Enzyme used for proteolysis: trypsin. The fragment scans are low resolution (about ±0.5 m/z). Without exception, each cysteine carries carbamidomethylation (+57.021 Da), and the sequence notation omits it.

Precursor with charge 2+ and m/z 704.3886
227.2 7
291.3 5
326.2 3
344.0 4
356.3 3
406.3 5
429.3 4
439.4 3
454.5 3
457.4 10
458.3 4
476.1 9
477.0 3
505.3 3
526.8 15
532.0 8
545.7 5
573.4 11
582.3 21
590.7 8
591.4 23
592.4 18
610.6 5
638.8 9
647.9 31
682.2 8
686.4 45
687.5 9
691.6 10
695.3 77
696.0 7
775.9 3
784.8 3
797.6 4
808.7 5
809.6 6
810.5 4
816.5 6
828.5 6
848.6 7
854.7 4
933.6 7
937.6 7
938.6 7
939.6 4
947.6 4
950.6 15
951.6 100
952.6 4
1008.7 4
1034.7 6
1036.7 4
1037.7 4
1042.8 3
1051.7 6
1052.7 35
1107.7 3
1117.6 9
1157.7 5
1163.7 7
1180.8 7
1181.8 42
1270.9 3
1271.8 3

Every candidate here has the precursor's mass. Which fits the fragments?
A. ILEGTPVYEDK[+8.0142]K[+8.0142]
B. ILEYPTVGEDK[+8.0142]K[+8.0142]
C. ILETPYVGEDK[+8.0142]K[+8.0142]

(C)

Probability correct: 99%
Fragment assignments:
227.2: b2
291.3: y2
356.3: b3
406.3: y3
429.3: a4
439.4: b4-18
457.4: b4
458.3: b4 13C
526.8: y9^2
591.4: y10^2
592.4: y5
647.9: y11^2
691.6: y6
695.3: prec-18^2
816.5: b7
933.6: y8-18
951.6: y8
952.6: y8 13C
1034.7: y9-18
1052.7: y9
1117.6: b10
1163.7: y10-18
1181.8: y10